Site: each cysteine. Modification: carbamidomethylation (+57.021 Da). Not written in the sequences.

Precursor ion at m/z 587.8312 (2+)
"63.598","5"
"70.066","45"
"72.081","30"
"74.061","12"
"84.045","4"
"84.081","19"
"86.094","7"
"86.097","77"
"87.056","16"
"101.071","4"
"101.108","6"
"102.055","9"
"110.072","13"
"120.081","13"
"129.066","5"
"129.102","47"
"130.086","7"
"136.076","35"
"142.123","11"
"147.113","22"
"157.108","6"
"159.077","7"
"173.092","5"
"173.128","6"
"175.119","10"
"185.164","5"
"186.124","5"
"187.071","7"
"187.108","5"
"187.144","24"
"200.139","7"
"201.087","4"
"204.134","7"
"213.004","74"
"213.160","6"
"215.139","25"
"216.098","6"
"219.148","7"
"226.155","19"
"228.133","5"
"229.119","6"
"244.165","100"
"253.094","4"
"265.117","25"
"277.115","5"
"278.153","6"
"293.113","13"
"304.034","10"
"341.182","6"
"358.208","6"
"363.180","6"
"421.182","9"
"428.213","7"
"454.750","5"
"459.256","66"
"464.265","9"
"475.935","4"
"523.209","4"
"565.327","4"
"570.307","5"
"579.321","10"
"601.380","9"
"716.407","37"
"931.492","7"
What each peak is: {"70.066": "immonium P", "74.061": "immonium T", "84.081": "immonium K-NH3", "86.097": "immonium L/I", "87.056": "immonium N", "101.108": "immonium K", "120.081": "immonium F", "129.102": "y1-H2O", "130.086": "y1-NH3", "147.113": "y1", "216.098": "internal TN", "226.155": "y2-H2O", "229.119": "internal ID", "244.165": "y2", "341.182": "y3-NH3", "358.208": "y3", "459.256": "y4", "579.321": "p-NH3 2+", "601.380": "b5", "716.407": "b6", "931.492": "b8"}
Best hit: RIFAIDTNPK (confidence 99%)
Modifications: none
Elemental formula: C53H87N15O15
Share of listed intensity explained: 54%
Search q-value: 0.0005
Source protein: S-(hydroxymethyl)glutathione dehydrogenase (CNAG_06168, J9W2Q3)
Position in protein: 219-228
Protein's organism: Cryptococcus neoformans
Stretches of unproven order: R1-I5

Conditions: Taxon: Cryptococcus neoformans VNI. Sample conditions: strain: clinical isolate 2807 (VNI); material: cytoplasmic protein extract of yeast cells; medium: minimal medium. The proteins were cleaved with trypsin. Tandem mass spectra were obtained on Q Exactive HF.